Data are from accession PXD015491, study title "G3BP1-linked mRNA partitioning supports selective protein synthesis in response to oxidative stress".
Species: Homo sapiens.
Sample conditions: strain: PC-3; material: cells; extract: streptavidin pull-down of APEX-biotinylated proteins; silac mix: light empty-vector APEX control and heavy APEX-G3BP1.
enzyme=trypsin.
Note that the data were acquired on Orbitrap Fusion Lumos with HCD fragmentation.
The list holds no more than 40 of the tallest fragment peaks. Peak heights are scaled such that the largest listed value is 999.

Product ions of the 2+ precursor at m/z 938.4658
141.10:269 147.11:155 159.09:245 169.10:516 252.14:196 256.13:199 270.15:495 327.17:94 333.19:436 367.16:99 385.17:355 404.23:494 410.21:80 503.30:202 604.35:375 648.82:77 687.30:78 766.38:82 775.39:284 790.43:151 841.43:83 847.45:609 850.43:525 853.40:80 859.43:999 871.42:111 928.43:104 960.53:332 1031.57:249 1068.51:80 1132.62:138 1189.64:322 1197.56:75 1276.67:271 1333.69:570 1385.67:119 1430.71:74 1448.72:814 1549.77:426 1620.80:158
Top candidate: SAPATDGSGTALGWTVAWK (0.99)
Modifications: none | Chemical formula: C84H126N22O27 | Calculated monoisotopic mass: 1874.9163 Da | Precursor mass error: +0.4 ppm | Share of listed intensity explained: 93% | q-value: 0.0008 | Source protein: Streptavidin (P22629) | Location: 86-104 | Peptide ends: one end was not made by the enzyme
Peak annotations:
m/z 859.43: y17++
m/z 1448.72: y14
m/z 847.45: y7
m/z 1333.69: y13
m/z 850.43: y17-H2O++
m/z 169.10: internal-AP
m/z 270.15: internal-PAT
m/z 404.23: y3
m/z 333.19: y2
m/z 1549.77: y15
m/z 604.35: y5
m/z 385.17: internal-PATD
m/z 960.53: y8
m/z 1189.64: y11
m/z 775.39: y15++
m/z 1276.67: y12
m/z 141.10: internal-AP-CO
m/z 1031.57: y9
m/z 159.09: imm. W
m/z 503.30: y4
m/z 256.13: b3
m/z 252.14: internal-PAT-H2O
m/z 1620.80: y16
m/z 147.11: y1
m/z 790.43: y6
m/z 1132.62: y10
m/z 327.17: b4
m/z 766.38: y15-H2O++
m/z 410.21: b5-H2O
m/z 1068.51: b13-H2O
m/z 687.30: b8
m/z 1430.71: y14-H2O